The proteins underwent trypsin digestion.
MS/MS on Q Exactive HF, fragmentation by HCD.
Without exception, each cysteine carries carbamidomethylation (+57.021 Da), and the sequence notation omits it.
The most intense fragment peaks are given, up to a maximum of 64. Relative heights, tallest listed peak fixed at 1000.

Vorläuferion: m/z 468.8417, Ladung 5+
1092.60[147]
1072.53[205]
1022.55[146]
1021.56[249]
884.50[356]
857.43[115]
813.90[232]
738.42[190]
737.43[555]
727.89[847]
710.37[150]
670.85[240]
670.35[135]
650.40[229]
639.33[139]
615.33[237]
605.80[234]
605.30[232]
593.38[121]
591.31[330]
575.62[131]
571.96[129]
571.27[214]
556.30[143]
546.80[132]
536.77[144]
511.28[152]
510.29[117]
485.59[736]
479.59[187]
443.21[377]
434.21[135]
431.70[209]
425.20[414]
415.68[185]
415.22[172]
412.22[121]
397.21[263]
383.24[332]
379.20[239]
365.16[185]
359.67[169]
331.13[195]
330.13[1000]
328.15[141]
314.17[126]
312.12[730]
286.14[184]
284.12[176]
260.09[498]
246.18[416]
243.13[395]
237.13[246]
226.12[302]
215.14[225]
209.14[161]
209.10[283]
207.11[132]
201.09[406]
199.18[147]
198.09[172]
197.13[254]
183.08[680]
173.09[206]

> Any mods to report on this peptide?
Nope.

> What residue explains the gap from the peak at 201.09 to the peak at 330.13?
The distance between the peaks is 129.04, which fits the residue mass of glutamate (E), 129.04.

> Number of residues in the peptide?
Its length is 22 residues.

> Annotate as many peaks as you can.
173.09 a2, 183.08 b2-18, 201.09 b2, 209.10 int(HA), 209.14 int(HV-28), 215.14 int(EL-28), 226.12 int(PQ), 237.13 int(HV), 243.13 int(EL), 246.18 y2, 260.09 int(SGD), 312.12 b3-18, 314.17 int(AEL), 330.13 b3, 383.24 y3, 415.22 a4, 425.20 b4-18, 434.21 int(PQHA), 443.21 b4, 485.59 y13^3+, 511.28 y9^2+, 546.80 y10^2+, 556.30 b5, 571.27 int(PQHAH), 571.96 y16^3+, 593.38 y5, 615.33 y11^2+, 650.40 y6, 670.35 y12-18^2+, 670.85 y12-17^2+, 727.89 y13^2+, 737.43 y7, 813.90 y15^2+, 857.43 y16^2+, 884.50 y8, 1021.56 y9, 1092.60 y10

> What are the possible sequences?
EAELLASGDPQHAHFSGPLHVK
Conf.: 99%